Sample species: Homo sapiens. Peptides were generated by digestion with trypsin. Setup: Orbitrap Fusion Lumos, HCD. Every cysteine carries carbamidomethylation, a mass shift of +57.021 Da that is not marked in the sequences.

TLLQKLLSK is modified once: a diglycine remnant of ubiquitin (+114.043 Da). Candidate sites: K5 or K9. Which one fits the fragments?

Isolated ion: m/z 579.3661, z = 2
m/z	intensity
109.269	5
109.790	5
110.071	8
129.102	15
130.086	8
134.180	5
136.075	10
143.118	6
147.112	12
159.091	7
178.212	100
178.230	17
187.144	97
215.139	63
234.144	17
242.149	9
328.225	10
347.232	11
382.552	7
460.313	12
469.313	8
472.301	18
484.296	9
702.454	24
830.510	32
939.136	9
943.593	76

Localization to K5 is in line with y1 at 147.112, y2 at 234.144 and y4 at 460.313; localization to K9 is not. Site = K5; peptide = TLLQK(gg)LLSK.

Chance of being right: 99%
Identified fragments: 147.11 (y1) | 234.14 (y2) | 347.23 (y3) | 460.31 (y4) | 702.45 (y5) | 830.51 (y6) | 943.59 (y7) | 472.30 (y7++) | 215.14 (b2) | 328.23 (b3) | 129.10 (y1-H2O) | 130.09 (y1-NH3) | 187.14 (a2) | 242.15 (internal-LQ) | 469.31 (internal-K(gg)LL)